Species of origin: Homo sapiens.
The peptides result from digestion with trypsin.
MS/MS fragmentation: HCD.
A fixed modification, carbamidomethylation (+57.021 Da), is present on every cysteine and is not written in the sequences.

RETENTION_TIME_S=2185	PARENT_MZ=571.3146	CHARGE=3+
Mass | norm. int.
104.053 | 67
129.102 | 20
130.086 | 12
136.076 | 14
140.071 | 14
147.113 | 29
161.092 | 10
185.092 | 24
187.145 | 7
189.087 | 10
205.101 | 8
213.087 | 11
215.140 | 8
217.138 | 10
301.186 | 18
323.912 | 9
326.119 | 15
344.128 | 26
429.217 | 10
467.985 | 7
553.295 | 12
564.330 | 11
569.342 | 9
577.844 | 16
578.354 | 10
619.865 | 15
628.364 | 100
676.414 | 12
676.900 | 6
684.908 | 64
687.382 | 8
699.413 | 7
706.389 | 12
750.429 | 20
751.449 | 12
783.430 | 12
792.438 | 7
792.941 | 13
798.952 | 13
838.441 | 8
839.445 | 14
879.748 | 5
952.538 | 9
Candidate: (pyro)-QTMLTQSVRRVQPGK (prob. 90%)
Chemical formula: C72H126N24O22S
Error: +1.2 ppm
Bond coverage: 6 of 14
Taxon: Homo sapiens
Observed mass: 1710.922 Da
Order taken from the database: Q1-T2, Q6-Q12, P13-G14
Fragment matches: 147.113: y1, 301.186: y3, 577.844: y10++, 628.364: y11++, 684.908: y12++, 750.429: y13++, 213.087: b2, 344.128: b3, 129.102: y1-H2O, 130.086: y1-NH3, 792.438: y14-NH3++, 326.119: b3-H2O, 185.092: a2, 187.145: LT-CO internal, 215.140: LT internal, 104.053: M immonium, 792.941: y14-NH3++ M+1